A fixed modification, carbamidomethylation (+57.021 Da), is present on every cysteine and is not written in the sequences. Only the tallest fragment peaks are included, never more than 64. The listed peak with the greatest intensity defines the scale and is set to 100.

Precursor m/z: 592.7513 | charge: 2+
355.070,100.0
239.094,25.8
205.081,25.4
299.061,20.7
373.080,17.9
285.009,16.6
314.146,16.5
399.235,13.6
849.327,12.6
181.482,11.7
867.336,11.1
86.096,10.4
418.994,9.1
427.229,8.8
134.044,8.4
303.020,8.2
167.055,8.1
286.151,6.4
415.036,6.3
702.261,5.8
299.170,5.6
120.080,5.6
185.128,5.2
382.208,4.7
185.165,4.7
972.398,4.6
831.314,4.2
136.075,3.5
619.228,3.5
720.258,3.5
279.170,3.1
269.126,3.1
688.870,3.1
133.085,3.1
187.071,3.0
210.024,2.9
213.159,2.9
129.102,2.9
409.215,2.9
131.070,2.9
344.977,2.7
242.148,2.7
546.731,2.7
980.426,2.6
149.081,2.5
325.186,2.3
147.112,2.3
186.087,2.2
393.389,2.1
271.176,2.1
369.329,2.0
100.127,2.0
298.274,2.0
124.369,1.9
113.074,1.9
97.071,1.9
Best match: SGETEDTFIAD (confidence 99%)
Elemental formula: C49H73N11O23
Calculated monoisotopic mass: 1183.4881 Da
Precursor error: -0.0 ppm
Intensity explained: 20%
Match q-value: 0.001
Peak annotations: 86.096: immonium L/I; 120.080: immonium F; 134.044: y1+; 187.071: y2-H2O+; 205.081: y2+; 619.228: b6+; 702.261: b7-H2O+; 720.258: b7+; 849.327: b8-H2O+; 867.336: b8+; 980.426: b9+

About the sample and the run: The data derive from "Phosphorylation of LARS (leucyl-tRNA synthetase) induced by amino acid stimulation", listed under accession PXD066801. Sample species: Homo sapiens. Recorded for this sample: strain: HEK293T; material: cells; genotype: overexpression of FLAG-tagged LARS; extract: anti-FLAG affinity purification, in-gel digest of LARS band. Protease used: trypsin. These spectra were measured on Orbitrap Eclipse.